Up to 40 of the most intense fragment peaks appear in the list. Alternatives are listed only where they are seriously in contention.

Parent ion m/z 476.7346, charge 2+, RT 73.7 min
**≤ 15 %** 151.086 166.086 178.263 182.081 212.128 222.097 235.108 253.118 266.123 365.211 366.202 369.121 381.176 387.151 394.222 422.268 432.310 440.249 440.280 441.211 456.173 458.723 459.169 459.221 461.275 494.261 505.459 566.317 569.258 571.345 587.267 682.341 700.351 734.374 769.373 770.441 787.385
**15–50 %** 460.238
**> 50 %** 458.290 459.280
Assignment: AEDASLLSF
Confidence: firm
Close rivals: none
Mods: none
Precursor error: -0.3 ppm
Intensity explained: 18%
Residues the ladder does not order: A1-A4, S5-L6
Marked peaks: 166.086 [y1] | 235.108 [y2-H2O] | 253.118 [y2] | 366.202 [y3] | 387.151 [b4] | 456.173 [b5-H2O] | 461.275 [y4-H2O] | 566.317 [y5] | 569.258 [b6-H2O] | 587.267 [b6] | 682.341 [b7-H2O] | 700.351 [b7] | 734.374 [y7-H2O] | 769.373 [b8-H2O] | 787.385 [b8]

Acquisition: Biological source: Homo sapiens. Sample details: material: brain tumor tissue; clinical group: medulloblastoma; extract: HLA class I immunoprecipitation (W6/32). The peptides were analyzed without enzymatic digestion. These are CID spectra acquired on Orbitrap Fusion Lumos.